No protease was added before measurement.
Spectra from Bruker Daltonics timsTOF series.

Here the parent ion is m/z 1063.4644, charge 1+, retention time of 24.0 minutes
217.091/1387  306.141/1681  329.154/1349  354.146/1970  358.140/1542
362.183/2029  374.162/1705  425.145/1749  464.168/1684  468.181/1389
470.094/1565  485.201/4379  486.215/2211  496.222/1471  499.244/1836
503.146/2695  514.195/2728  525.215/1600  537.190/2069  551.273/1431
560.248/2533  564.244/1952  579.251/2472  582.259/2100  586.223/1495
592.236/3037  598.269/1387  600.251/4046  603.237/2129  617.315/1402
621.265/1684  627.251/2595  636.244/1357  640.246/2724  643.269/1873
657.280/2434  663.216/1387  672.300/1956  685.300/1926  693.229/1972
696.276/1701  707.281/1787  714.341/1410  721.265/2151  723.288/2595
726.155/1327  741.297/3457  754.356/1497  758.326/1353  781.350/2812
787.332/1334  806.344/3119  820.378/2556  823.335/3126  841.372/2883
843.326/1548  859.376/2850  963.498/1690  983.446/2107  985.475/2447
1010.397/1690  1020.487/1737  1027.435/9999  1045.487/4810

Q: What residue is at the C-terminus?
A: Tryptophan (W)

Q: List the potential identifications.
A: NELENGTTW, very high, 99%

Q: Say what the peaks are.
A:
- y2, 306.141
- y6, 707.281
- y7, 820.378
- b4, 486.215
- b5, 600.251
- b6, 657.280
- b7, 758.326
- b8, 859.376
- y5-H2O, 560.248
- b5-H2O, 582.259
- b6-NH3, 640.246
- b7-NH3, 741.297
- b8-H2O, 841.372
- internal NGTT, 374.162

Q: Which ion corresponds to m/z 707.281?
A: For m/z 707.281, the assignment is y6: the last 6 residues (ENGTTW), charge 1+.